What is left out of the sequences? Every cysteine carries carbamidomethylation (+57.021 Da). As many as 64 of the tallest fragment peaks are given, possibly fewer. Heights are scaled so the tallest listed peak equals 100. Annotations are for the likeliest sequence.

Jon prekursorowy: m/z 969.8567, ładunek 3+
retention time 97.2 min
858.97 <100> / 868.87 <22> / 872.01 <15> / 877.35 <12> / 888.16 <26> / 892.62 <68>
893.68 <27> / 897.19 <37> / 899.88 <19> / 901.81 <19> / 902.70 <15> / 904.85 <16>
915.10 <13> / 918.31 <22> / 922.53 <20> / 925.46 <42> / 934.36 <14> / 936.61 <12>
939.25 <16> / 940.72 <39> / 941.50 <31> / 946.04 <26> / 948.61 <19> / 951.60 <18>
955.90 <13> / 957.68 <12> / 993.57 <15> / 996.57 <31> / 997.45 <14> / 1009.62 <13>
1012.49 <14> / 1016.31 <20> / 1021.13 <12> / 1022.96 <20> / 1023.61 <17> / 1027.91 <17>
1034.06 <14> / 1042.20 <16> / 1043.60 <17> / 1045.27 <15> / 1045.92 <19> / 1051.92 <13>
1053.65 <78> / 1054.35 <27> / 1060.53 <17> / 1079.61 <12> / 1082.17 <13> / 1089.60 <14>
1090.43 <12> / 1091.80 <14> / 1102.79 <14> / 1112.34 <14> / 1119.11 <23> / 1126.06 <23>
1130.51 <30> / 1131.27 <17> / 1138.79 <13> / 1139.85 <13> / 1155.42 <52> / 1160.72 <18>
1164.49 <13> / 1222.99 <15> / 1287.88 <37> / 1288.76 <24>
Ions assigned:
- 897.19: y18 2+
- 1053.65: y21 2+
- 1287.88: y26 2+
- 858.97: y26 3+
- 940.72: y19 2+ or y29 3+
Likeliest peptide: SSASPTGNVLLSPLSVATALSALSLGAEHR with an M+1 precursor
Confidence in the match: low, 55%

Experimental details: The sample was digested using trypsin. The spectra were recorded with CID fragmentation. Fragment masses are of low resolution, good to about 0.5 m/z.